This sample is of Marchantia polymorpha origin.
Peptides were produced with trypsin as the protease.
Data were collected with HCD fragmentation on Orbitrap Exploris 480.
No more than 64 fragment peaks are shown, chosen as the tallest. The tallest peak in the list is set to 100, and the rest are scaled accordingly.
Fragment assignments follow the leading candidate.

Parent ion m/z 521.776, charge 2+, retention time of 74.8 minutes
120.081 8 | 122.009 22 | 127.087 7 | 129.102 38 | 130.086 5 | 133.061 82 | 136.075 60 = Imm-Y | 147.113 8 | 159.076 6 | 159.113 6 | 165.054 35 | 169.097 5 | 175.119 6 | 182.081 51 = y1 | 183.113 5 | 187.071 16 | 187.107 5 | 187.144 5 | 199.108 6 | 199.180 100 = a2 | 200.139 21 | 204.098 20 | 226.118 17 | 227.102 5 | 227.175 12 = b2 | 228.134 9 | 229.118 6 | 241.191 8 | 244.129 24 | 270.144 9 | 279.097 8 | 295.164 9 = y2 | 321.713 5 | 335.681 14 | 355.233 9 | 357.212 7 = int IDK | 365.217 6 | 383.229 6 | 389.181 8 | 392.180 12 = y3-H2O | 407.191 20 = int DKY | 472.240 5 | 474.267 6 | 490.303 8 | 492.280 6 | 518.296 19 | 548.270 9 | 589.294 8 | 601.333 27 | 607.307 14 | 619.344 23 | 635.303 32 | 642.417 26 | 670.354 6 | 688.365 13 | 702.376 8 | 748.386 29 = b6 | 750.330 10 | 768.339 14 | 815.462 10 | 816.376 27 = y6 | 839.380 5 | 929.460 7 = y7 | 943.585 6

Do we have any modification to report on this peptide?
No modifications to list.

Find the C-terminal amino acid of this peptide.
Y, tyrosine.

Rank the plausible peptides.
LIDKYDLY (0.95)

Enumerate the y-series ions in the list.
y1, y2, y6 and y7.

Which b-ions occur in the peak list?
b2 and b6.

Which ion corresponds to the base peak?
The signal at m/z 199.180 is annotated a2: the first 2 residues (LI), charge 1+, minus CO.

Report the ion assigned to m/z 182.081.
The peak at m/z 182.081 belongs to y1, i.e. the last residue (Y), charge 1+.